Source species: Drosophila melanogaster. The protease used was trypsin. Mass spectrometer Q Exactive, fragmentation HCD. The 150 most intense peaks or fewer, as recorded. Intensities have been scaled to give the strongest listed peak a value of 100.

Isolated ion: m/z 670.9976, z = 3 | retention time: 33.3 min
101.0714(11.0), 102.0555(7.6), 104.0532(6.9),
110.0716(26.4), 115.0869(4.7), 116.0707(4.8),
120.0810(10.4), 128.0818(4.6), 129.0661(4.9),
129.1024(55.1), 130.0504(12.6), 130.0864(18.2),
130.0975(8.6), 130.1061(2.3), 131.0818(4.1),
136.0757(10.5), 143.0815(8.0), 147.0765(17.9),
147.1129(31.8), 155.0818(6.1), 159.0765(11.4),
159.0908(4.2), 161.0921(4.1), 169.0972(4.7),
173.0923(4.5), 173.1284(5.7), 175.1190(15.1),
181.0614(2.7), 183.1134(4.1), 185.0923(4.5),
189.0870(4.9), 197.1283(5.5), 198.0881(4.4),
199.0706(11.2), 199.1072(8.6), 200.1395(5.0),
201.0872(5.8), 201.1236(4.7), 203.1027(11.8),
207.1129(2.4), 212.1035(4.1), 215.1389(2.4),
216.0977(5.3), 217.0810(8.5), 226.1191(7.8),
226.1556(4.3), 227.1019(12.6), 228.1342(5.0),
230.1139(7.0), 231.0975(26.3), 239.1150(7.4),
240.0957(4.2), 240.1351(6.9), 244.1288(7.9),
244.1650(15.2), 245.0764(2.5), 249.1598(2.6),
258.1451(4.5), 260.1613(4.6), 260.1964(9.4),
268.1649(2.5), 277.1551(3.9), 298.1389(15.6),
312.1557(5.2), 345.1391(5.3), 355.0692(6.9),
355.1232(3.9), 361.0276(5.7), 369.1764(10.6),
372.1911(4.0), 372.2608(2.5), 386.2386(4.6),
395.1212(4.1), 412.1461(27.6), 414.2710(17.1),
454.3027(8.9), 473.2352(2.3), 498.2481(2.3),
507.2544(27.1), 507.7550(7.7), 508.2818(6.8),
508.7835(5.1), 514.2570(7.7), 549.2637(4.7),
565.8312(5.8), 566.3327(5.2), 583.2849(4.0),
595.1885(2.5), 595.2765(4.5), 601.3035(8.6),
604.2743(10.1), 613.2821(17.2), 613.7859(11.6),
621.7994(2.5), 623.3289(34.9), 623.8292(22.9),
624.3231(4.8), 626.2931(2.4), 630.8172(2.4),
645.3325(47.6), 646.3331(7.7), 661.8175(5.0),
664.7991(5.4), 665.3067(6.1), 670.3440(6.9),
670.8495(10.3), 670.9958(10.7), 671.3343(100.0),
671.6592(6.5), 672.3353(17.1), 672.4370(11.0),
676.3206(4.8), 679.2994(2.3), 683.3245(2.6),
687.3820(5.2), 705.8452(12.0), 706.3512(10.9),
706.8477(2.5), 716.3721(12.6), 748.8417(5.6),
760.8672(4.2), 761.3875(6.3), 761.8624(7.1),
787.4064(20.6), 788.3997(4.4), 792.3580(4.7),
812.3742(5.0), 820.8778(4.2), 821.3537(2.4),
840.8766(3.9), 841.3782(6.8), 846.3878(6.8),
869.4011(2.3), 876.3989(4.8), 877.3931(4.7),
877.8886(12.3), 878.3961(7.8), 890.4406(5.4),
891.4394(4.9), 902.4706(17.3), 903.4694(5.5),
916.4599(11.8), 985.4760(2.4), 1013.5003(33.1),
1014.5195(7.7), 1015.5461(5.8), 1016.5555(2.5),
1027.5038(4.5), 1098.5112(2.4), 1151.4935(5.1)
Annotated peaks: 147.1129 -> y1 +K, 260.1964 -> y2 +I, 890.4406 -> y8, 1027.5038 -> y9 +H, 514.2570 -> y9²⁺, 621.7994 -> y12²⁺ +GSA, 705.8452 -> y14²⁺ +PA, 159.0765 -> b2 +TG, 230.1139 -> b3 +A, 345.1391 -> b4 +D, 473.2352 -> b5 +K, 601.3035 -> b6 +Q, 676.3206 -> b14²⁺, 840.8766 -> b17²⁺ +AEE, 876.3989 -> b18²⁺ +A, 129.1024 -> y1-H2O, 130.0864 -> y1-NH3, 613.2821 -> y12-NH3²⁺, 760.8672 -> y15-H2O²⁺, 212.1035 -> b3-H2O, 583.2849 -> b6-H2O, 131.0818 -> a2, 670.9958 -> parent³⁺, 101.0714 -> imm Q, 102.0555 -> imm E, 110.0716 -> imm H, 613.7859 -> y12-NH3²⁺+i, 706.3512 -> y14²⁺+i, 706.8477 -> y14²⁺+2i, 841.3782 -> b17²⁺+i, 891.4394 -> y8+i
Peptide matches:
- TGADKQPAGSAHETAEEAIK [90%]
Monoisotopic mass: 2009.9654 Da | Matched intensity: 23% | Bonds covered: 12 of 19 | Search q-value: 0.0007 | Observed mass: 2009.971 Da